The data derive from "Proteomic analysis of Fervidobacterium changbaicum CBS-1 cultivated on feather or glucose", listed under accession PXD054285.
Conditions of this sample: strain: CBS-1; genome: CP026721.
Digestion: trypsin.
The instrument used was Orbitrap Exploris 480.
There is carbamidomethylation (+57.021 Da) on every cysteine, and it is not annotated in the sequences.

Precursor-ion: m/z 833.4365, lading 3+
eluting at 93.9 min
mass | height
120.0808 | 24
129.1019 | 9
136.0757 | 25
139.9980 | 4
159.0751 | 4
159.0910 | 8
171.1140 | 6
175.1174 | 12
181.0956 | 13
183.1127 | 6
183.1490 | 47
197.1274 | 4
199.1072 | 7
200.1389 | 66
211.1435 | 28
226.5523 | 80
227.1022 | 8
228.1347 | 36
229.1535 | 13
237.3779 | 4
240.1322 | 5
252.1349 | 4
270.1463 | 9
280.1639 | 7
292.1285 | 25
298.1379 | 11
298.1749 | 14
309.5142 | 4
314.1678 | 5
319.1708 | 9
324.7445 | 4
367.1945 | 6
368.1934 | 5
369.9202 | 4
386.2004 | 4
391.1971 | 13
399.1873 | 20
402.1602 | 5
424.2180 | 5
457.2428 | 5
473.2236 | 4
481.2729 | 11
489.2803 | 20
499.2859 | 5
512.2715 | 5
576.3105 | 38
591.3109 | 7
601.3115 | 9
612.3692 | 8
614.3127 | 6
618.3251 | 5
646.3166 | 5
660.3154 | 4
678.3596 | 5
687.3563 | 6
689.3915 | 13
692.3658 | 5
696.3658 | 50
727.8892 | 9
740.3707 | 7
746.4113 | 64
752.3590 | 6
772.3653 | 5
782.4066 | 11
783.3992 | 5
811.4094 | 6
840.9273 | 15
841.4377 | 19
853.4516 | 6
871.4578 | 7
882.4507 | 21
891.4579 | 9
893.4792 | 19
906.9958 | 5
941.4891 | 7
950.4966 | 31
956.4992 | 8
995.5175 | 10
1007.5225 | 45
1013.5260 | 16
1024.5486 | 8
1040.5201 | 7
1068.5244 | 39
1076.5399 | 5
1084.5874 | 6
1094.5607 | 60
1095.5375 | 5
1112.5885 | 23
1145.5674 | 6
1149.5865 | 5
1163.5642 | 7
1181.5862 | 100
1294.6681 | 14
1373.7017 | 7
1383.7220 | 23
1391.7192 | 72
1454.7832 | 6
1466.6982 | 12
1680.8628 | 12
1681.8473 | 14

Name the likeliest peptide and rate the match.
{"NIYQVVTPEAPYVKNPLDYFK": "secure"}

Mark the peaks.
a(2) (200.1389), b(19)-NH3^2 (1094.5607), y(8)-NH3 (1007.5225), b(2) (228.1347), immonium Y (136.0757), immonium F (120.0808), y(11) (1383.7220), y(15)-H2O^2 (882.4507), internal TPEA (399.1873), y(14)^2 (840.9273), internal VTP (298.1749), b(3) (391.1971), y(14) (1680.8628), internal PEA (298.1379), y(6) (782.4066), y(15)^2 (891.4579), y(12)^2 (727.8892), y(1)-H2O (129.1019), y(8) (1024.5486), internal VTP-H2O (280.1639), y(12) (1454.7832), y(3) (457.2428), b(5) (618.3251), y(13)-H2O^2 (783.3992), y(11)^2 (692.3658)

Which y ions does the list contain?
y3, y6, y8, y11, y12, y14 and y15.

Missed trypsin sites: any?
Missed cleavages: 1; C-terminal to K14.